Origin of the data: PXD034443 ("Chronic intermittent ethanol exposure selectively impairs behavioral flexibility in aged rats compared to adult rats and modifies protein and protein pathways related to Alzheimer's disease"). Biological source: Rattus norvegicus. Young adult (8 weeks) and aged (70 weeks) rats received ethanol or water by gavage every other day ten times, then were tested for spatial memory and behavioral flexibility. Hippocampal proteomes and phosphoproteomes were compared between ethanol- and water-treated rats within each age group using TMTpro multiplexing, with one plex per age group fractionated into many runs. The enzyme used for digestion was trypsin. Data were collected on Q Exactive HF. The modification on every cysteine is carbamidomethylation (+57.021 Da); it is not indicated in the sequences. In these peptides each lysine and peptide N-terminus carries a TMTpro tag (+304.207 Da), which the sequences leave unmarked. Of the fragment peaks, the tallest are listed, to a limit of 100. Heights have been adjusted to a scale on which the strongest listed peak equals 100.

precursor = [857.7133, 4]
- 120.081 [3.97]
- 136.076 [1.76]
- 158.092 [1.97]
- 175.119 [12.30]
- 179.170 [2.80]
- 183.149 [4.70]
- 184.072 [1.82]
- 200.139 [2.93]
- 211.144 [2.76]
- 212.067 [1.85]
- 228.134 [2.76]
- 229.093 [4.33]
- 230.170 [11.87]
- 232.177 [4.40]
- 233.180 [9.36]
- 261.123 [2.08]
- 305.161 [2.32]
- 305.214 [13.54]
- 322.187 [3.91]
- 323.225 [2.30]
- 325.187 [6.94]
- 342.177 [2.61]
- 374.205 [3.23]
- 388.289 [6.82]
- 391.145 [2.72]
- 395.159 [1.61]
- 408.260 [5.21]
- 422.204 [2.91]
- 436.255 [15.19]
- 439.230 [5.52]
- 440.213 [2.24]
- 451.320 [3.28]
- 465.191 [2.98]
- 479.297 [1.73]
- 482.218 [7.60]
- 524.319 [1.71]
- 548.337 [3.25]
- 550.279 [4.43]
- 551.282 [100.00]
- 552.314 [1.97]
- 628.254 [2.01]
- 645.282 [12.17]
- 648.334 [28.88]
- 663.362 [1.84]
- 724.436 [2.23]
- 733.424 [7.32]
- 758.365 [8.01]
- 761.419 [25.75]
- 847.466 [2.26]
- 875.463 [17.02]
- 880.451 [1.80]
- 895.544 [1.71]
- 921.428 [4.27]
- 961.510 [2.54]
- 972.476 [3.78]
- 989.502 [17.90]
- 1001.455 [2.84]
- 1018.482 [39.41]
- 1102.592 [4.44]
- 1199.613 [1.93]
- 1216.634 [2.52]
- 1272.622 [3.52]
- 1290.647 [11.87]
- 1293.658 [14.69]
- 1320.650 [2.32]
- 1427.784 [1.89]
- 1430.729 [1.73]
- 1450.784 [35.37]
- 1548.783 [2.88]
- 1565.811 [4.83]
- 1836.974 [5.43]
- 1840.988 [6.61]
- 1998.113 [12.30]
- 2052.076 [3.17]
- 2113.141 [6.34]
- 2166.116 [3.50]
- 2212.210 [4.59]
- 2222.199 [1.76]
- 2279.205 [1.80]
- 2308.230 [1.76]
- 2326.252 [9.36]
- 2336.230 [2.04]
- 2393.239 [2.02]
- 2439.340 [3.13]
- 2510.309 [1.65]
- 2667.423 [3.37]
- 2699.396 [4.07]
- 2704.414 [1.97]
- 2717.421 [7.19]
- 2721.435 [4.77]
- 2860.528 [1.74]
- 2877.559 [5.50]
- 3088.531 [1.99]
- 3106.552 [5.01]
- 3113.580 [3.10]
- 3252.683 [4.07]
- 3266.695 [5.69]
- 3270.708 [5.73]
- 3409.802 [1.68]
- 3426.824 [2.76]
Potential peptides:
1. MDPLNNINVDKDKPYLYCFR (0.99)
Mods: only the fixed ones
Chemical formula: C136[13C]21H246N32[15N]6O42S2
Calculated mass: 3426.8250 Da
Mass error: -0.3 ppm
Explained intensity: 74%
Backbone bonds with an ion: 19 of 19
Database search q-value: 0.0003
Protein: Neurobeachin (Nbea, A0A8I6AP41)
Location: 257-276
Taxon: Rattus norvegicus
Residues the ladder does not order: none
Explained peaks:
y1 +R 175.119
y2 +F 322.187
y3 +C 482.218
y4 +Y 645.282
y5 +L 758.365
y6 +Y 921.428
y7 +P 1018.482
y8 +K 1450.784
y9 +D 1565.811
y10 +K 1998.113
y11 +D 2113.141
y12 +V 2212.210
y13 +N 2326.252
y14 +I 2439.340
y16 +NN 2667.423
y18 +PL 2877.559
b1 +M 436.255
b2 +D 551.282
b3 +P 648.334
b4 +L 761.419
b5 +N 875.463
b6 +N 989.502
b7 +I 1102.592
b8 +N 1216.634
b10 +VD 1430.729
y1-NH3 158.092
y2-NH3 305.161
y3-NH3 465.191
y4-NH3 628.254
y7-NH3 1001.455
y9-NH3 1548.783
y13-H2O 2308.230
y18-NH3 2860.528
b6-NH3 972.476
b8-NH3 1199.613
a1 408.260
a4 733.424
a5 847.466
a6 961.510
int. PL-CO 183.149
int. LN-CO 200.139
int. PL 211.144
int. LN 228.134
int. NN 229.093
int. PY 261.123
int. PLN 325.187
int. LNN 342.177
int. PYL 374.205
int. PLNN 439.230
int. DPLN 440.213
int. DK 548.337
int. PLNNI 552.314
int. DKD 663.362
imm F 120.081
imm Y 136.076
tag ion 305.214